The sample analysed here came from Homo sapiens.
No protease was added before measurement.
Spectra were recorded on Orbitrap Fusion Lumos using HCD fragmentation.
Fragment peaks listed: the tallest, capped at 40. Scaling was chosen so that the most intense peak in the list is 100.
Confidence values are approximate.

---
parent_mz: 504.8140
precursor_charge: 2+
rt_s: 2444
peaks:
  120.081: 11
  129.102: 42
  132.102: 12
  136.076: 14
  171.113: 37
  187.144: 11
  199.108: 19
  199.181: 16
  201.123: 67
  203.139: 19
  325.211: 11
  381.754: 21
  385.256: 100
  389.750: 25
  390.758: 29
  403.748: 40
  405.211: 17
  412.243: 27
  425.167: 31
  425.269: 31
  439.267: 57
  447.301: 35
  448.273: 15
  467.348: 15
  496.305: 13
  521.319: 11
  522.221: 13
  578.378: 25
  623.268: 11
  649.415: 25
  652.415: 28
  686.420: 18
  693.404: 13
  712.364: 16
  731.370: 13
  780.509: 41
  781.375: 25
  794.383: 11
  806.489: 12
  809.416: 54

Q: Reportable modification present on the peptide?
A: Negative.

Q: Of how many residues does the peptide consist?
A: A total of 9 residues.

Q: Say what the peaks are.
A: 132.102 [y1 +L]; 203.139 [y2 +A]; 652.415 [y6]; 780.509 [y7 +K]; 390.758 [y7 2+]; 447.301 [y8 2+ +I]; 693.404 [b6]; 806.489 [b7 +L]; 403.748 [b7 2+]; 439.267 [b8 2+ +A]; 201.123 [a2]; 496.305 [prec-NH3 2+]

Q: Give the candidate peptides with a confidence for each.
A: DIKKAHLAL, near certain

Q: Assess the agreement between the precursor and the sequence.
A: The theoretical m/z is 504.8137, which gives an error of +0.7 ppm.

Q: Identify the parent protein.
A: Transcriptional regulator ATRX (ATRX, P46100), residues 401 to 409.